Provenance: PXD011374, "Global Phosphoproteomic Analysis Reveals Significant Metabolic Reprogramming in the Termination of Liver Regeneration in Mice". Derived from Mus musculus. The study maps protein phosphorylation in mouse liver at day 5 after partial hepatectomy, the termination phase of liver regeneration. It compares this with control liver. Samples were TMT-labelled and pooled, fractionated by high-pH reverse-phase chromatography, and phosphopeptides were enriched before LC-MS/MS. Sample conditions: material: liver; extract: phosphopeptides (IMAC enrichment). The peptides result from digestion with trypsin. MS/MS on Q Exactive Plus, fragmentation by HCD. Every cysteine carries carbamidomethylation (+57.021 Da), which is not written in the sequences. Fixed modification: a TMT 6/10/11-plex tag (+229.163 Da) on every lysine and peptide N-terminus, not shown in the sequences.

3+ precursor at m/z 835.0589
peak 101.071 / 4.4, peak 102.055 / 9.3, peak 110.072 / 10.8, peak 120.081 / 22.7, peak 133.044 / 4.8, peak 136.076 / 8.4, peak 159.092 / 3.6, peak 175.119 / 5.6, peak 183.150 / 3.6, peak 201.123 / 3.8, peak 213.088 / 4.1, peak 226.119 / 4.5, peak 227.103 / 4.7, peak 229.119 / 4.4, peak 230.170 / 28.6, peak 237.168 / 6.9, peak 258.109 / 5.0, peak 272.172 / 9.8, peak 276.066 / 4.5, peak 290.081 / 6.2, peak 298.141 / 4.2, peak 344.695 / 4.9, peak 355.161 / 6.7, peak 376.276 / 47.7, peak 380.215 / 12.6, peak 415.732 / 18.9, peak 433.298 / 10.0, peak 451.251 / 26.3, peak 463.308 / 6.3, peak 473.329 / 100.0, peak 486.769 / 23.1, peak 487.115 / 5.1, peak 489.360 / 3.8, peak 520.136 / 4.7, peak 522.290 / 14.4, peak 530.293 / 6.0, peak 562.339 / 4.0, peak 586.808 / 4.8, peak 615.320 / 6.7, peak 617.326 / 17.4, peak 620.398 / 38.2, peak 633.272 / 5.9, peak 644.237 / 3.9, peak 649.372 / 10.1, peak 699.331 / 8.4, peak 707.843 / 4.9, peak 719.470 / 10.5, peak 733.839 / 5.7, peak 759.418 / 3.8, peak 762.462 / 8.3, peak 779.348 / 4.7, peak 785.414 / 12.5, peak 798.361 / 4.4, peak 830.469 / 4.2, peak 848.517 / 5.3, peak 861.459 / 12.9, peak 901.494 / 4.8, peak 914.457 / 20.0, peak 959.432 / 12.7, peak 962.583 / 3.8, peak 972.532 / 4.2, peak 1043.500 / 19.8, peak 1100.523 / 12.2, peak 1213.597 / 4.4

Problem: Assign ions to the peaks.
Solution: 376.276 (y1 +K); 473.329 (y2 +P); 237.168 (y2++); 620.398 (y3 +F); 719.470 (y4 +V); 848.517 (y5 +E); 530.293 (b2 +WN); 617.326 (b3 +S); 785.414 (b5 +PA); 914.457 (b6 +E); 1043.500 (b7 +E); 1100.523 (b8 +G); 1213.597 (b9 +L); 201.123 (int EV-CO); 229.119 (int EV); 276.066 (int DC); 290.081 (int CE); 298.141 (int PAE); 102.055 (E immonium); 120.081 (F immonium); 133.044 (C(cam) immonium); 159.092 (W immonium); 230.170 (cleaved tag)

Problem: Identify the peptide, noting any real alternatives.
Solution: WNSPAEEGLS(ph)DCEVFPK
Match probability: 0.99

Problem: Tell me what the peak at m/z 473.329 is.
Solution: What appears at m/z 473.329 is y2, namely the last 2 residues (PK), charge 1+.